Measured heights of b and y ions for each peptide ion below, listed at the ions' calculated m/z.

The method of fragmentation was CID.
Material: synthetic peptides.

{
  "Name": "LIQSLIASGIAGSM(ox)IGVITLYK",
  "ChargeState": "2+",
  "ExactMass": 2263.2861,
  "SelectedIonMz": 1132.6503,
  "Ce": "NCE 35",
  "peaks": [[355.234,3,"b3"],[423.260,12,"y3"],[524.308,31,"y4"],[555.350,6,"b5"],[599.331,8,"y11++"],[634.850,6,"y12++"],[637.392,32,"y5"],[668.434,12,"b6"],[691.392,5,"y13++"],[719.902,8,"y14++"],[736.460,14,"y6"],[739.471,13,"b7"],[763.418,17,"y15++"],[793.482,25,"y7"],[798.937,12,"y16++"],[826.503,23,"b8"],[855.479,13,"y17++"],[883.525,32,"b9"],[906.566,23,"y8"],[912.021,10,"y18++"],[955.537,12,"y19++"],[996.609,56,"b10"],[1019.566,34,"y20++"],[1053.601,10,"y9"],[1067.646,81,"b11"],[1076.108,21,"y21++"],[1140.633,6,"y10"],[1197.655,100,"y11"],[1211.699,9,"b13"],[1268.692,73,"y12"],[1358.735,5,"b14"],[1381.776,12,"y13"],[1438.797,34,"y14"],[1471.819,18,"b15"],[1525.829,27,"y15"],[1528.840,10,"b16"],[1596.867,16,"y16"],[1627.909,31,"b17"],[1709.951,5,"y17"],[1740.993,26,"b18"],[1842.041,9,"b19"],[1910.067,3,"y19"],[1955.125,14,"b20"]]
}

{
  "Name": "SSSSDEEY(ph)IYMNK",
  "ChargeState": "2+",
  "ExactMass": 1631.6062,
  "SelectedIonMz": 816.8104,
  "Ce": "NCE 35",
  "peaks": [[261.156,12,"y2"],[262.103,5,"b3"],[349.135,2,"b4"],[392.196,31,"y3"],[456.190,1,"y6++"],[464.162,9,"b5"],[520.712,4,"y7++"],[555.260,100,"y4"],[585.233,6,"y8++"],[593.205,5,"b6"],[642.746,7,"y9++"],[668.344,38,"y5"],[686.262,29,"y10++"],[722.247,13,"b7"],[729.778,52,"y11++"],[773.294,13,"y12++"],[911.373,47,"y6"],[965.277,13,"b8"],[1040.416,37,"y7"],[1078.361,25,"b9"],[1169.458,7,"y8"],[1241.425,14,"b10"],[1284.485,15,"y9"],[1371.517,11,"y10"],[1372.465,20,"b11"],[1458.549,8,"y11"],[1486.508,7,"b12"]]
}

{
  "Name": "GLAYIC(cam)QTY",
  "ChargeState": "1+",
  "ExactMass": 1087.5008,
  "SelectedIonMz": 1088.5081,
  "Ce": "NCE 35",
  "peaks": [[405.213,2,"b4"],[411.187,2,"y3"],[518.297,8,"b5"],[571.218,26,"y4"],[678.328,16,"b6"],[684.302,10,"y5"],[806.387,24,"b7"],[847.365,12,"y6"],[907.434,100,"b8"],[918.403,10,"y7"]]
}

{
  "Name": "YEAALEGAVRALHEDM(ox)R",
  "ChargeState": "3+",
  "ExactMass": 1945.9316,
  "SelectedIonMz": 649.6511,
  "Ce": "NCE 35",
  "peaks": [[293.113,11,"b2"],[322.154,13,"y2"],[364.150,6,"b3"],[435.187,3,"b4"],[522.256,2,"y8++"],[530.775,3,"b10++"],[548.271,2,"b5"],[566.224,4,"y4"],[571.790,3,"y9++"],[607.309,3,"y10++"],[622.835,2,"b12++"],[635.820,23,"y11++"],[677.314,3,"b6"],[691.365,3,"b13++"],[700.341,31,"y12++"],[703.283,4,"y5"],[734.336,2,"b7"],[755.886,3,"b14++"],[756.883,31,"y13++"],[792.402,25,"y14++"],[813.400,42,"b15++"],[816.367,1,"y6"],[827.920,100,"y15++"],[887.404,2,"y7"],[892.441,10,"y16++"],[1244.663,1,"b12"]]
}

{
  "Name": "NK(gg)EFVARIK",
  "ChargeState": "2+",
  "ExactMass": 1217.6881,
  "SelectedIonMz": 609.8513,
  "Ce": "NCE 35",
  "peaks": [[244.171,3,"y4++"],[260.197,8,"y2"],[317.153,1,"b4++"],[357.188,46,"b2"],[402.206,1,"b6++"],[416.298,27,"y3"],[431.761,2,"y7++"],[480.257,23,"b7++"],[486.231,33,"b3"],[487.335,65,"y4"],[536.799,22,"b8++"],[552.830,100,"y8++"],[586.404,46,"y5"],[633.299,9,"b4"],[732.367,23,"b5"],[733.472,73,"y6"],[803.405,10,"b6"],[862.515,97,"y7"],[959.506,18,"b7"],[1072.590,22,"b8"]]
}

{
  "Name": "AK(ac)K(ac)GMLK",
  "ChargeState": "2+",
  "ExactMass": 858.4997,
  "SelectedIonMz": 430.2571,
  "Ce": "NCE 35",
  "peaks": [[147.113,8,"y1"],[224.633,9,"y4++"],[242.150,29,"b2"],[260.197,8,"y2"],[391.237,3,"y3"],[394.739,23,"y6++"],[412.255,23,"b3"],[448.259,29,"y4"],[469.277,2,"b4"],[600.317,10,"b5"],[618.364,100,"y5"],[713.401,18,"b6"],[788.470,1,"y6"]]
}

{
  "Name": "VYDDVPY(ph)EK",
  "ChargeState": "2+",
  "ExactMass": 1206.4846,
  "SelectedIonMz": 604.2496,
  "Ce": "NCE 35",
  "peaks": [[263.139,12,"b2"],[378.166,7,"b3"],[473.184,2,"y7++"],[493.193,17,"b4"],[519.185,3,"y3"],[554.715,5,"y8++"],[592.261,46,"b5"],[616.238,100,"y4"],[689.314,1,"b6"],[715.306,16,"y5"],[830.333,12,"y6"],[945.360,57,"y7"],[1061.386,1,"b8"],[1108.423,3,"y8"]]
}